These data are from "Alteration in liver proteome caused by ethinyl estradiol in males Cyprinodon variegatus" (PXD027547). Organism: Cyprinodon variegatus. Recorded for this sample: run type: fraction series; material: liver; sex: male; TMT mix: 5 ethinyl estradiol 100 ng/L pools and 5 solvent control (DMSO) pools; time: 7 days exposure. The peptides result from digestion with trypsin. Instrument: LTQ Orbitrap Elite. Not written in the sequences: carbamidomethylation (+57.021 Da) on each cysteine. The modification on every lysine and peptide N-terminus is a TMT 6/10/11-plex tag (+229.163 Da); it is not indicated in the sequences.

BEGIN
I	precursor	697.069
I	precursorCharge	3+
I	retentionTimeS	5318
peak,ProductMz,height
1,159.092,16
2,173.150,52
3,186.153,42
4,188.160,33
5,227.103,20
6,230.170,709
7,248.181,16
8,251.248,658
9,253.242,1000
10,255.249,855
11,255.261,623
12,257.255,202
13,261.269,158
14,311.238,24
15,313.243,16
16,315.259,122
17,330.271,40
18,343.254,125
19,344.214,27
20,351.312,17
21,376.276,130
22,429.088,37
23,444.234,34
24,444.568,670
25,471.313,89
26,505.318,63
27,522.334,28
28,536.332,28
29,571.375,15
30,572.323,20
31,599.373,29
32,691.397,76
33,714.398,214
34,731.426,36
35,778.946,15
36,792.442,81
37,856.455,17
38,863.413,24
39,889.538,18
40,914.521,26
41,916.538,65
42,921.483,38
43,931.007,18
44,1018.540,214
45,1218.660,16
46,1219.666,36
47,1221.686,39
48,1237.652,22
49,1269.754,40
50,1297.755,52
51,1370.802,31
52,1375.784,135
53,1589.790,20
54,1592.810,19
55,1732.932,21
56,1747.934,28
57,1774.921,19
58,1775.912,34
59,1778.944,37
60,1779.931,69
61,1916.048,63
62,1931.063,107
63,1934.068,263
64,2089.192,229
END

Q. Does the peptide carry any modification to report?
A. None to report.

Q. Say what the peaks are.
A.
| m/z | ion |
|---|---|
| 230.170 | cleaved tag |
| 2089.192 | parent |
| 714.398 | b_4 |
| 1018.540 | y_6 |
| 376.276 | y_1 |
| 343.254 | b_1 |
| 315.259 | a_1 |
| 471.313 | b_2 |
| 792.442 | y_4 |
| 691.397 | y_3 |
| 505.318 | y_2 |
| 1297.755 | b_7 |
| 1269.754 | a_7 |
| 921.483 | y_5 |
| 599.373 | b_3 |
| 536.332 | b_5++ |
| 159.092 | W immonium |
| 571.375 | a_3 |

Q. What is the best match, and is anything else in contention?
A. IQQDKPETWEK [0.99]

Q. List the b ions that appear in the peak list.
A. b1, b2, b3, b4, b5 and b7.

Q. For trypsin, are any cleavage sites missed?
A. None were missed.

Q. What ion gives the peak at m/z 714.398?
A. m/z 714.398: b_4, the first 4 residues (IQQD), charge 1+.

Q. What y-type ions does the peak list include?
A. y1, y2, y3, y4, y5 and y6.